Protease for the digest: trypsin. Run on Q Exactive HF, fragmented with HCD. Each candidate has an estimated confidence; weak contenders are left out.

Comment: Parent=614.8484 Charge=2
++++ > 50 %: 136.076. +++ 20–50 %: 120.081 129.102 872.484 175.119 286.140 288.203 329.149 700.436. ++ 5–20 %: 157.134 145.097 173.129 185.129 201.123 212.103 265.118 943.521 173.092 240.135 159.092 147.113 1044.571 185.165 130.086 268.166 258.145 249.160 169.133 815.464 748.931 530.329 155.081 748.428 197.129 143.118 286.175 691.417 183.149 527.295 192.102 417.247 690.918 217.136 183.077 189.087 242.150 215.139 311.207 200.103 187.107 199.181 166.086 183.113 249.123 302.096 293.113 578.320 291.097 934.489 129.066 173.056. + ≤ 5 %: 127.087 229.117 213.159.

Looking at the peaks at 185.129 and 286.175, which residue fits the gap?
The gap comes to 101.046. The residue that fits is threonine (T), residue mass 101.048.

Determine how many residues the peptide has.
12 residues long.

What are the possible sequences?
LATAGDGLIELR
Est. probability: 0.99

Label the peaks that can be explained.
175.119,y1
288.203,y2
417.247,y3
530.329,y4
700.436,y6
815.464,y7
872.484,y8
943.521,y9
1044.571,y10
185.129,b2
286.175,b3
268.166,b3-H2O
157.134,a2
286.140,internal DGL